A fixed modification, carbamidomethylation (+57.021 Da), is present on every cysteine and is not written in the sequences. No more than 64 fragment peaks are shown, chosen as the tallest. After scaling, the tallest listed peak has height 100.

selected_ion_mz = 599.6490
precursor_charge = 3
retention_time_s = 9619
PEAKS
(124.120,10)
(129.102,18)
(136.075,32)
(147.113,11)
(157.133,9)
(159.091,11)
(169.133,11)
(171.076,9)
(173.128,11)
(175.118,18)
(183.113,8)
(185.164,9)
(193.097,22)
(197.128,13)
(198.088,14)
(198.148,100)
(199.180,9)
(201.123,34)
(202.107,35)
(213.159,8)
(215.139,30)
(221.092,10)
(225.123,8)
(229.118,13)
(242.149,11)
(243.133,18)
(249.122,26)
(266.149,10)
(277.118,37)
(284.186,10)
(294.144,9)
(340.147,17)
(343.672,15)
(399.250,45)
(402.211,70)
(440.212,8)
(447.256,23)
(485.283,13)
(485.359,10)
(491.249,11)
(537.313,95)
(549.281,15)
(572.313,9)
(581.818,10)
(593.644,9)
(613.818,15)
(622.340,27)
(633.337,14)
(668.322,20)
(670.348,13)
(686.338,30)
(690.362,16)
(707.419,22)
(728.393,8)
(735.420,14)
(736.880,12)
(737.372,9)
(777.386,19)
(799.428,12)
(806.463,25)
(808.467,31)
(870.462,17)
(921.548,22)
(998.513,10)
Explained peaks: y1 175.118, b2-H2O 198.088, y5^2+ 343.672, b4-H2O 440.212, y4-CH4SO 485.283, y8-NH3^2+ 491.249, y4 549.281, y10-CH4SO^2+ 581.818, p-H2O^3+ 593.644, y10^2+ 613.818, y5-CH4SO 622.340, b6-H2O 668.322, b6 686.338, y6-CH4SO 735.420, b7 799.428, y7-CH4SO 806.463, y7 870.462, b9 998.513
Peptide call: QSLEIDLQALHNM(+15.99)IR
Chance of being right: 99%
Modified residues: oxidation on M13 | Calculated mass: 1795.9251 Da | Precursor error: +0.1 ppm | Intensity explained: 22% | Cleavages seen: 8 of 14 | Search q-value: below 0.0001 | From protein: Zgc:92380 (zgc:92380, E7FAL7) | Location: 282-296 | Species: Danio rerio

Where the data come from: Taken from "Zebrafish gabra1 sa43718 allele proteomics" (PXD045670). The sample was taken from Danio rerio. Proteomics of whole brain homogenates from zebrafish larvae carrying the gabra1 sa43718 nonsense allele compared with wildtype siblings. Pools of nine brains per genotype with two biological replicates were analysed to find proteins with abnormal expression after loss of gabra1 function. The protease here was trypsin. Instrument = Q Exactive.